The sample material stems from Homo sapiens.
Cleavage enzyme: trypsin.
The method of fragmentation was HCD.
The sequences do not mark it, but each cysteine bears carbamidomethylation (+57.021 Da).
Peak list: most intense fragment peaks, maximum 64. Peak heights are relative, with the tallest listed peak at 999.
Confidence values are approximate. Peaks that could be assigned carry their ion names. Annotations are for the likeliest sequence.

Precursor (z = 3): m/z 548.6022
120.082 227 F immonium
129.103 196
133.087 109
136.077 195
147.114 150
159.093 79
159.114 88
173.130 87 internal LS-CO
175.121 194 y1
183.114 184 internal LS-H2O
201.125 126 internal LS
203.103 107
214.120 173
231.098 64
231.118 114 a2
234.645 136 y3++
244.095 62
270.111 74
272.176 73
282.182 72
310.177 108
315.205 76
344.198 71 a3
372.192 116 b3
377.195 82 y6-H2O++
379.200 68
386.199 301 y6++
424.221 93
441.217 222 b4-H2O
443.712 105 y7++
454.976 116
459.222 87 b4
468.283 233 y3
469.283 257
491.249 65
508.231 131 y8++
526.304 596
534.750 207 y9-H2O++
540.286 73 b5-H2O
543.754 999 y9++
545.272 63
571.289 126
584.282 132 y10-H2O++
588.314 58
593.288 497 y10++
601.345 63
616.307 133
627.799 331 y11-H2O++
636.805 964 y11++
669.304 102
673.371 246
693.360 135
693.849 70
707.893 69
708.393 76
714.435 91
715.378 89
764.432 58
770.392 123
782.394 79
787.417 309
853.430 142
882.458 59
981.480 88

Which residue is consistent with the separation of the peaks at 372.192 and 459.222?
Observed 87.030, residue mass 87.032, matched to serine (S).

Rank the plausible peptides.
(pyro)-QFLSVAEDTSDHRR
Confidence: 99%

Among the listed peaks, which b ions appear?
b3 and b4.